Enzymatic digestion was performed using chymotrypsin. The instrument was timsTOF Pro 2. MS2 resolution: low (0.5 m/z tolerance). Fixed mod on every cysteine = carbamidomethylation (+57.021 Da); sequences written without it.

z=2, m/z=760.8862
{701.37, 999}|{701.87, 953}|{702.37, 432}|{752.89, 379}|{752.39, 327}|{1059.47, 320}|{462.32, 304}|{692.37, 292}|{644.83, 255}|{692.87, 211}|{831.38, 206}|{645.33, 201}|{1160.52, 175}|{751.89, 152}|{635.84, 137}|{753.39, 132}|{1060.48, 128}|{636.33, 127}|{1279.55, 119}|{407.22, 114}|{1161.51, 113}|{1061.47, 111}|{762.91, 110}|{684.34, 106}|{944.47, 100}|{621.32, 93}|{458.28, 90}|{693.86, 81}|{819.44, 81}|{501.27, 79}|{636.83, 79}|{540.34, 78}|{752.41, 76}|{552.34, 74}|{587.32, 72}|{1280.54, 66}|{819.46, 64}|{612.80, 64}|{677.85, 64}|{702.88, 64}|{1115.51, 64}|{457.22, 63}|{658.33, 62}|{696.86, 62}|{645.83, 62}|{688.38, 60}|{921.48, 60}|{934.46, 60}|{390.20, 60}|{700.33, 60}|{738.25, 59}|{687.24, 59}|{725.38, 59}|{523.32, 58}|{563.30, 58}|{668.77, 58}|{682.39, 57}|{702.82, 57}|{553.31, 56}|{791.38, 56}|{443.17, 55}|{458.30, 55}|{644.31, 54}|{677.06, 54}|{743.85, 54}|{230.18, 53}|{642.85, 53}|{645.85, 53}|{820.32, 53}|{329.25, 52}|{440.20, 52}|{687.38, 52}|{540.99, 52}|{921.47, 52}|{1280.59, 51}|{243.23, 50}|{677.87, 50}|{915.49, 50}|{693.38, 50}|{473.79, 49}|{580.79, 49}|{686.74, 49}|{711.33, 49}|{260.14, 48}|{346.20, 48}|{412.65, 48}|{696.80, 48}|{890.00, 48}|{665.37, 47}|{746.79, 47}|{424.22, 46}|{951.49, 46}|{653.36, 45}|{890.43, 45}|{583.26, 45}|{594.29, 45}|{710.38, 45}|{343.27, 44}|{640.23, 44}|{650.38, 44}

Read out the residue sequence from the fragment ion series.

The 2+ precursor ion, m/z 760.8862, has neutral mass 1519.758 Da.

In the y series, reading runs from the C-terminus and begins at water plus a proton (19.018):
y(n) 462.32: +443.30 = an unassigned stretch
y(n) 819.44: +357.12 = an unassigned stretch
y(n) 934.46: +115.02 = D
y(n) 1279.55: +345.09 = an unassigned stretch
From the final y ion to the full peptide (MH+): 241.22 = possibly K/Q + L/I (order not shown)

b series from the N-terminal end, starting value H+ (1.007):
b(n) 329.25: +328.24 = an unassigned stretch
b(n) 458.28: +129.03 = E
b(n) 587.32: +129.04 = E
b(n) 831.38: +244.06 = possibly D + E, or F + P, or L/I + M, or M(+15.99) + P (order not shown)
b(n) 944.47: +113.09 = L/I
b(n) 1059.47: +115.00 = D
b(n) 1160.52: +101.05 = T
Step from the final b ion to the whole peptide (MH+ - H2O): 342.23 = possibly R + W (order not shown)

The complement of y 1279.55 lies 87.03 from b 329.25: S
The complement of y 819.44 lies 129.05 from b 831.38: E

Partial sequence: [241.22 Da]SEEDELDT[342.23 Da]. Each L may be isoleucine.

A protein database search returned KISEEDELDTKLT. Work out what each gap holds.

The gap of 241.22 is KI, calculated 241.179.
The gap of 342.23 is KLT, calculated 342.227.
Peptide mass: 1519.762 Da (calculated).

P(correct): 99%
Assigned peaks:
701.37: b12++
1059.47: b9
462.32: y4
644.83: b11++
831.38: b7
1160.52: b10
751.89: precursor-H2O++
1060.48: b9 iso1
1279.55: y11
1161.51: b10 iso1
684.34: b6-H2O
944.47: b8
458.28: b4
819.44: y7
587.32: b5
1280.54: y11 iso1
934.46: y8
329.25: b3
440.20: b4-H2O
343.27: y3-H2O